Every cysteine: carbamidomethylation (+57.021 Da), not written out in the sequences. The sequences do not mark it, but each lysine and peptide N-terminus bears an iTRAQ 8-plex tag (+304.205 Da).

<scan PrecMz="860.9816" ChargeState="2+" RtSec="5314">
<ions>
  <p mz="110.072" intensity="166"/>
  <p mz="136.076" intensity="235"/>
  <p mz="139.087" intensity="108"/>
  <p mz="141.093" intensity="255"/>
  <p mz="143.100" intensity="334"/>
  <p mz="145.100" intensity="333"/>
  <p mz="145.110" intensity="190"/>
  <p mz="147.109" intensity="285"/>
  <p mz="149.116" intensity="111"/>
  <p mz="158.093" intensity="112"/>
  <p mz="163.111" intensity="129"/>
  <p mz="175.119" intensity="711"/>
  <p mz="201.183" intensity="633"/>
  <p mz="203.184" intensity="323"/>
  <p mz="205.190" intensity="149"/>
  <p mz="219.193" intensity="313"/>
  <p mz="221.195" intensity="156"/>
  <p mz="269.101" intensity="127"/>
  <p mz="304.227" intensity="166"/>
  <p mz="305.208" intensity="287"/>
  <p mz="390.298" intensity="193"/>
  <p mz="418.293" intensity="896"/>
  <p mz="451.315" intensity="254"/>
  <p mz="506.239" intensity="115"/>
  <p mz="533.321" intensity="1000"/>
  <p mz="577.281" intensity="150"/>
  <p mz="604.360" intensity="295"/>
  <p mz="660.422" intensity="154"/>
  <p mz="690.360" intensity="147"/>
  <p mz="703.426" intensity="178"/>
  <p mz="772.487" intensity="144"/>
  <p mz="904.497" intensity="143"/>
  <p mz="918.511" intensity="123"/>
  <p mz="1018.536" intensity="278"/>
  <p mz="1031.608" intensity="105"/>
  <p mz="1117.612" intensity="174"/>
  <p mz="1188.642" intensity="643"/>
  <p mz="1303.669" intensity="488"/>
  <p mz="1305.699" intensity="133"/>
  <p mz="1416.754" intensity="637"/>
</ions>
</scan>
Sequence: LDAVNTLLAMAER
P(correct): 99%
Other possibilities: none
Modified residues: only the fixed ones | Theoretical neutral mass: 1719.9496 Da | Cleavages seen: 10 of 12 | From protein: Myoferlin (MYOF, Q9NZM1) | Taxon: Homo sapiens | Order not shown by the fragments: M10-E12
Peak annotations: b_2 = 533.321, b_1 = 418.293, y_1 = 175.119, y_11 = 1188.642, y_12 = 1303.669, b_3 = 604.360, y_9 = 1018.536, a_1 = 390.298, b_4 = 703.426, y_10 = 1117.612, y_5 = 577.281, y_6 = 690.360, y_8 = 904.497, b_6 = 918.511, y_4 = 506.239, y_1-NH3 = 158.093, b_7 = 1031.608

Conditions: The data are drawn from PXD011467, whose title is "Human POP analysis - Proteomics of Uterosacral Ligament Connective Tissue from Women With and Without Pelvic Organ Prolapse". Taxonomy: Homo sapiens. Sample details: material: uterosacral ligament connective tissue. Proteins were subjected to digestion with trypsin. The experiment used Q Exactive as its mass spectrometer.